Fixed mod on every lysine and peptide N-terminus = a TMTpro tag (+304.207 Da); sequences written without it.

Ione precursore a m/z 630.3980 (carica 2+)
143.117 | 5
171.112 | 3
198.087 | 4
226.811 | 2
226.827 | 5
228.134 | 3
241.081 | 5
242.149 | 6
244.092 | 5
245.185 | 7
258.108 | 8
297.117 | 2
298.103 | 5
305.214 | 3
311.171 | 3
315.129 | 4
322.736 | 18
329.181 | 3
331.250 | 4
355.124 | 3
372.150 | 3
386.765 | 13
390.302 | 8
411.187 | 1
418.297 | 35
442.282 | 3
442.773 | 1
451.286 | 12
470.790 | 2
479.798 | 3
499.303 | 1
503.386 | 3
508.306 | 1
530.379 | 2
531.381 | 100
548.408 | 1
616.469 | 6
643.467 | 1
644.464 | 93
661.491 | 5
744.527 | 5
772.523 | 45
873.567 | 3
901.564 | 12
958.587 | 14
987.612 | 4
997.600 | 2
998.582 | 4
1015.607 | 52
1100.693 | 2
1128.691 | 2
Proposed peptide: LLLQEGGLI
How sure: 99%
Other candidates: -
Chemical formula: C52[13C]7H103N11[15N]2O16
Precursor error: -0.5 ppm
Backbone bonds with an ion: 8 of 8
Precursor neutral mass: 1258.781 Da
Ion assignments: {"y(2)": 245.185, "b(1)": 418.297, "b(2)": 531.381, "b(3)": 644.464, "b(4)": 772.523, "b(5)": 901.564, "b(6)": 958.587, "b(7)": 1015.607, "b(8)": 1128.691, "b(7)-H2O": 997.600, "b(7)-NH3": 998.582, "a(1)": 390.302, "a(2)": 503.386, "a(3)": 616.469, "a(4)": 744.527, "a(5)": 873.567, "a(7)": 987.612, "a(8)": 1100.693, "internal-GL-CO": 143.117, "internal-GL": 171.112, "internal-GGL": 228.134, "internal-LQ": 242.149, "internal-EGG": 244.092, "internal-QE": 258.108, "internal-QEG-H2O": 297.117, "internal-QEG": 315.129, "internal-QEGG": 372.150, "whole tag": 305.214}

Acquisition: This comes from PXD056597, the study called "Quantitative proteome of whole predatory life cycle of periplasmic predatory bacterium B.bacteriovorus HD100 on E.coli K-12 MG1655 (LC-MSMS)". The sample material stems from Bdellovibrio bacteriovorus HD100. The sample: strain: HD100 and K-12 MG1655; material: cell pellet; genotype: wild type; medium: Ca/HEPES buffer. The protease used was trypsin. Note that the instrument was Orbitrap Fusion Lumos.